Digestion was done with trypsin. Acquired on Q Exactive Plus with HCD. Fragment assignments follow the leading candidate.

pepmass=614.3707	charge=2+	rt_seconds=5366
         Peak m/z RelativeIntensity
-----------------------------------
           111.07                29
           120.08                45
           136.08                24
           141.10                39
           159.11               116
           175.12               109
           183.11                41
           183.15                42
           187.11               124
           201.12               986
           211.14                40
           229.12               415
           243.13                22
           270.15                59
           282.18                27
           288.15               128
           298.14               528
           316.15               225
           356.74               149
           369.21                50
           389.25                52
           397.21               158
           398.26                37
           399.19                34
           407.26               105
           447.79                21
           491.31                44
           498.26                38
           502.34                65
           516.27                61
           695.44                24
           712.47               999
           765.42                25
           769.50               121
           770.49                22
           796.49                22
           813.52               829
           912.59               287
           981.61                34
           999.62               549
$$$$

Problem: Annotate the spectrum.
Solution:
mz,ion
175.12,y1
389.25,y3
502.34,y4
712.47,y6
356.74,y6++
813.52,y7
407.26,y7++
912.59,y8
999.62,y9
229.12,b2
316.15,b3
516.27,b5
695.44,y6-NH3
796.49,y7-NH3
398.26,y7-H2O++
447.79,y8-H2O++
981.61,y9-H2O
491.31,y9-H2O++
298.14,b3-H2O
397.21,b4-H2O
498.26,b5-H2O
201.12,a2
288.15,a3
159.11,internal SV-CO
183.15,internal PL-CO
187.11,internal SV
211.14,internal PL

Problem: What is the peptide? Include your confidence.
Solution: DLSVTPLLTLR (high)

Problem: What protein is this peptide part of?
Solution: Sulfotransferase (Mp_7g02330, A0AAF6BVC9), residues 202 to 212.

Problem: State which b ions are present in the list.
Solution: b2, b3 and b5.

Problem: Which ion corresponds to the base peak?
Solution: m/z 712.47 is labelled y6, which refers to the last 6 residues (PLLTLR), charge 1+.